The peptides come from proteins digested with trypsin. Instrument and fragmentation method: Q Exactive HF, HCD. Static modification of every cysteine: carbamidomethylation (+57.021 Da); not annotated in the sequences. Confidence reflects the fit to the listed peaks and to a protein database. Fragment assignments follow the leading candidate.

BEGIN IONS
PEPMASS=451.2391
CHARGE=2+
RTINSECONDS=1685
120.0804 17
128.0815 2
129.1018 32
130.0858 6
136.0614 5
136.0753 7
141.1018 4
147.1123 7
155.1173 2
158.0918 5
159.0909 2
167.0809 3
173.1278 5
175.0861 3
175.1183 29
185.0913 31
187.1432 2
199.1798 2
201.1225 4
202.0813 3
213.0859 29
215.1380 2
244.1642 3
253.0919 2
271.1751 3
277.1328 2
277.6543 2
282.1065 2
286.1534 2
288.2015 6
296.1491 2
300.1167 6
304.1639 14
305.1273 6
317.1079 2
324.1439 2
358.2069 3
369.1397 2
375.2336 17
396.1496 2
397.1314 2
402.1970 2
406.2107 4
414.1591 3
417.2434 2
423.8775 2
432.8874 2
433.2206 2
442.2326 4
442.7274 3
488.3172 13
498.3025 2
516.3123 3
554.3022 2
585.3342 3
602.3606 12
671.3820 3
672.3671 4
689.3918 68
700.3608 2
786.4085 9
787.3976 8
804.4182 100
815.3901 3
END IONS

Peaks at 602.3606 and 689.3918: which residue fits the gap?
Gap: 87.0312 | Match: serine (S) | Residue mass: 87.0320

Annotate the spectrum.
158.0918 is y1-NH3; 173.1278 is LS-CO internal; 175.1183 is y1; 185.0913 is a2; 201.1225 is LS internal; 202.0813 is SN internal; 213.0859 is b2; 271.1751 is y2-NH3; 282.1065 is b3-H2O; 288.2015 is y2; 300.1167 is b3; 317.1079 is DSN internal; 358.2069 is y3-NH3; 375.2336 is y3; 396.1496 is b4-H2O; 397.1314 is b4-NH3; 402.1970 is SNLS internal; 414.1591 is b4; 442.2326 is precursor-H2O^2; 442.7274 is precursor-NH3^2; 488.3172 is y4; 585.3342 is y5-NH3; 602.3606 is y5; 671.3820 is y6-H2O; 672.3671 is y6-NH3; 689.3918 is y6; 786.4085 is y7-H2O; 787.3976 is y7-NH3; 804.4182 is y7

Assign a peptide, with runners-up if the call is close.
PDSNLSIR - near certain

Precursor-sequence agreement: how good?
The mass error is -3.2 ppm, as the calculated m/z is 451.2405.

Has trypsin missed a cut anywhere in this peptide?
Zero.

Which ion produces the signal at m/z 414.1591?
m/z 414.1591 is assigned as b4, that is, the first 4 residues (PDSN), charge 1+.

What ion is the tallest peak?
The signal at m/z 804.4182 corresponds to y7, namely the last 7 residues (DSNLSIR), charge 1+.